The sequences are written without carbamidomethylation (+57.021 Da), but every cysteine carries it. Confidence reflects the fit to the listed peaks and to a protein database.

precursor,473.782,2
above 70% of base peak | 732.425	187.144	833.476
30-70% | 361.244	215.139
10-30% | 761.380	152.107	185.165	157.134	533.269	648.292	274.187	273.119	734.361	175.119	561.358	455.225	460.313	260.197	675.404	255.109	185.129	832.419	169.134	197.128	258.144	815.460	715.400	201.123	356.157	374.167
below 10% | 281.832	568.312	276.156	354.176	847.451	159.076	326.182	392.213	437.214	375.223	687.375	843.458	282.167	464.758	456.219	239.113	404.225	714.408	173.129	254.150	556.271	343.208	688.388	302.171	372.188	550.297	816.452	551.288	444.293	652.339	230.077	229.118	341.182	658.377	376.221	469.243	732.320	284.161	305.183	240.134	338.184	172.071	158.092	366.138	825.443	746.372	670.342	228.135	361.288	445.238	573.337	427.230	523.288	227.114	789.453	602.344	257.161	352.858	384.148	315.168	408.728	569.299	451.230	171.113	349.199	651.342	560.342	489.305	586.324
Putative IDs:
- LTGNTVTLK 0.99
Intensity explained: 54%
Bonds covered: 7 of 8
Protein's organism: Pseudomonas aeruginosa
Measured neutral mass: 945.549 Da
Order taken from the database: L8-K9
Fragment annotation: y7 732.425, a2 187.144, y8 833.476, y3 361.244, b2 215.139, internal TGN 273.119, y5 561.358, y4 460.313, y2 260.197, y6 675.404, internal TGN-H2O 255.109, b2-H2O 197.128, y8-H2O 815.460, y7-NH3 715.400, internal TV 201.123, internal TGNT 374.167, b6-H2O 568.312, internal TG 159.076, b7 687.375, y7-H2O 714.408, internal TV-CO 173.129, b3-H2O 254.150, internal TVT 302.171, internal GNTV 372.188, y8-NH3 816.452, y6-NH3 658.377, b5-H2O 469.243, internal TVT-H2O 284.161, internal GN 172.071, b7-NH3 670.342, internal NTV 315.168, y8-NH3++ 408.728, b6-NH3 569.299, b6 586.324
Apparently also in the isolation window: LALDEQTR [z=2] - y1 175.119, b2 185.129, y3 404.225, y4 533.269, y5 648.292, y6 761.380, y7 832.419

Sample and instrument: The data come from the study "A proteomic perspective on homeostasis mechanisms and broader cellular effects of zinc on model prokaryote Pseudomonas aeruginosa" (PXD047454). Taxonomy: Pseudomonas aeruginosa PAO1. The peptides result from digestion with trypsin. These spectra were measured on Q Exactive.